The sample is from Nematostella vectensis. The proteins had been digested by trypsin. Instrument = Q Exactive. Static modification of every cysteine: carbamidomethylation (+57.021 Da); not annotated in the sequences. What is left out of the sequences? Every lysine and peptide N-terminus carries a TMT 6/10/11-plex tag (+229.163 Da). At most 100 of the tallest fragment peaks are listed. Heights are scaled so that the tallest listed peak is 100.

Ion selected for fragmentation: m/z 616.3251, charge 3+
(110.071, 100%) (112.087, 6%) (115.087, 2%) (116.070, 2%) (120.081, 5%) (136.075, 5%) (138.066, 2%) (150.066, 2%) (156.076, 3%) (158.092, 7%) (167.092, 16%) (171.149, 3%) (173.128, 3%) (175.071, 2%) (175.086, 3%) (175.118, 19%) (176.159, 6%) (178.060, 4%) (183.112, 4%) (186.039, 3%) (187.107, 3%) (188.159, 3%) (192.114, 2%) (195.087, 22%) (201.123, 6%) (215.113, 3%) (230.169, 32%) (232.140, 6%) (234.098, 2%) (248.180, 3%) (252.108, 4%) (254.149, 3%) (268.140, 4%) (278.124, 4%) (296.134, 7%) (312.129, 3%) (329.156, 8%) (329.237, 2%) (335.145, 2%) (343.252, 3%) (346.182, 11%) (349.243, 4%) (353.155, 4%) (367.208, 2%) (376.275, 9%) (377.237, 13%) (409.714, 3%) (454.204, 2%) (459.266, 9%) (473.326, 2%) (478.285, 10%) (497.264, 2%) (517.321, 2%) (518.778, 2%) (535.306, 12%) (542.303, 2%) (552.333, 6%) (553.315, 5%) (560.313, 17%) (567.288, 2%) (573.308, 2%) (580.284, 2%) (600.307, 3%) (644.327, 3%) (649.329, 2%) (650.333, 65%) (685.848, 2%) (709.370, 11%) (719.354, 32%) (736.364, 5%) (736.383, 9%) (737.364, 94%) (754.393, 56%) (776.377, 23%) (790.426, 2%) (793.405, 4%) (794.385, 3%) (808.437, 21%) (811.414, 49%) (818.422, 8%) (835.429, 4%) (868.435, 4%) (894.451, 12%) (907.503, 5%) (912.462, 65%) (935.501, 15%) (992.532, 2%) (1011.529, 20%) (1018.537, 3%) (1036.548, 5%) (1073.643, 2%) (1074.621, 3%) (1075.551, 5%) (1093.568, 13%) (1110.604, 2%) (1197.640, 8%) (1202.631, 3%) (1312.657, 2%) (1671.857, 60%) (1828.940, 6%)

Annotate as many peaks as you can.
175.118 → y1
232.140 → y2
346.182 → y3
459.266 → y4
560.313 → y5
754.393 → y7
811.414 → y8
912.462 → y9
1011.529 → y10
1110.604 → y11
1197.640 → y12
1312.657 → y13
377.237 → b1
478.285 → b2
535.306 → b3
650.333 → b4
737.364 → b5
935.501 → b7
1036.548 → b8
1093.568 → b9
644.327 → b11^2
158.092 → y1-NH3
215.113 → y2-NH3
329.156 → y3-NH3
542.303 → y5-H2O
600.307 → y6-NH3
736.383 → y7-H2O
793.405 → y8-H2O
794.385 → y8-NH3
894.451 → y9-H2O
497.264 → y10-H2O^2
719.354 → b5-H2O
818.422 → b6-H2O
1018.537 → b8-H2O
1075.551 → b9-H2O
685.848 → b12-H2O^2
349.243 → a1
709.370 → a5
907.503 → a7
167.092 → internal GH-CO
173.128 → internal VT-CO
183.112 → internal VT-H2O
187.107 → internal SV
195.087 → internal GH
201.123 → internal VT
252.108 → internal GHG
278.124 → internal TGH-H2O
296.134 → internal TGH
353.155 → internal TGHG
110.071 → immonium H
112.087 → immonium R-NH3
120.081 → immonium F
230.169 → whole tag

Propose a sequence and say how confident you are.
FTGDSVVTGHGTINGR
How sure: 0.99

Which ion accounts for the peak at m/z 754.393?
At m/z 754.393 the ion is y7, which denotes the last 7 residues (HGTINGR), charge 1+.